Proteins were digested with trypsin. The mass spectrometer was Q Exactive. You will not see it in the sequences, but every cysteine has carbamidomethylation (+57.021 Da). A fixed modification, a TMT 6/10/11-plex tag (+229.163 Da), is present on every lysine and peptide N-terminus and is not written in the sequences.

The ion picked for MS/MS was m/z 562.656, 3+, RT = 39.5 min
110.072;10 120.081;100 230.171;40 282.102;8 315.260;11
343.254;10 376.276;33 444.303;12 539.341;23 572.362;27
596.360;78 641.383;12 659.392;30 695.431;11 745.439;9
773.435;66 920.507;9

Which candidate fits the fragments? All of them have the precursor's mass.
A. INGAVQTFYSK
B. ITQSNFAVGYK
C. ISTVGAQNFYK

Answer: B
In terms of matched b and y ions, the counts are 3 for A, 10 for B and 3 for C.

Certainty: 99%
Peak assignments: Imm-F = 120.08, whole tag = 230.17, a1 = 315.26, b1 = 343.25, y1 = 376.28, b2 = 444.30, y2 = 539.34, b3 = 572.36, y3 = 596.36, b4-H2O = 641.38, b4 = 659.39, y4 = 695.43, a5 = 745.44, b5 = 773.44, b6 = 920.51